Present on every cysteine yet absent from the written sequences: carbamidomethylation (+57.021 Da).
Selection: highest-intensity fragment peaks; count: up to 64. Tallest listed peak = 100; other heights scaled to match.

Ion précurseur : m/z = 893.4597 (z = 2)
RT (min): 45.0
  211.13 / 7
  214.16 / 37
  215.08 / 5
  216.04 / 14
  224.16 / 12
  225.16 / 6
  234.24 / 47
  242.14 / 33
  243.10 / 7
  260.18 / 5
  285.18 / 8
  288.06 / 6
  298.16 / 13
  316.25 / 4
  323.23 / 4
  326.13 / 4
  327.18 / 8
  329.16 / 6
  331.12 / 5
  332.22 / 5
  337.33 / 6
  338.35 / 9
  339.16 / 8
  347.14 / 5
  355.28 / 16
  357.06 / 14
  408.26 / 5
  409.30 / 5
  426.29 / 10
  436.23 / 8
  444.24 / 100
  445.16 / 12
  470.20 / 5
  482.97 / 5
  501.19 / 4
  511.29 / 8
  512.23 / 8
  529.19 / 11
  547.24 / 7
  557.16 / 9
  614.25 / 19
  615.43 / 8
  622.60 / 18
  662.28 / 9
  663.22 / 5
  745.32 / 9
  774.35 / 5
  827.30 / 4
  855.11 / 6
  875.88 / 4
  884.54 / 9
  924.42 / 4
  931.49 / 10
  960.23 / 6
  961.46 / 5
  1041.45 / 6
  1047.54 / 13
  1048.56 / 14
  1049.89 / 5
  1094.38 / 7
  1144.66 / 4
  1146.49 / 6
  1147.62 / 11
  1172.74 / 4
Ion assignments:
* 444.24 = y4
* 234.24 = y2
* 214.16 = a2
* 242.14 = b2
* 614.25 = y6
* 357.06 = b3
* 216.04 = y2-H2O
* 445.16 = y4 isotope
* 224.16 = b2-H2O
* 529.19 = b5
* 931.49 = y9
* 426.29 = y4-H2O
* 745.32 = y7
* 884.54 = prec-H2O++
* 557.16 = y5
* 511.29 = b5-H2O
* 615.43 = y6 isotope
* 1041.45 = b9
* 347.14 = y3
* 827.30 = a7
* 501.19 = a5
* 924.42 = b8-H2O
Best candidate: KIDGDYYSVMGLPISK
Certainty: tentative
Other candidates: KIDGDYYSVMGIPISK - tentative
These differ only by I and L, which have the same mass.
Measured neutral mass: 1784.905 Da

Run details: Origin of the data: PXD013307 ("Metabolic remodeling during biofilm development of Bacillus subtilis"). Species sampled: Bacillus subtilis subsp. subtilis NCIB 3610 = ATCC 6051 = DSM 10. Recorded for this sample: strain: NCIB 3610; material: pellicle biofilm cells; time: 28 h. Enzyme used for proteolysis: trypsin. Fragment ions were generated by HCD. Low-resolution MS/MS; allow 0.5 m/z on fragment masses.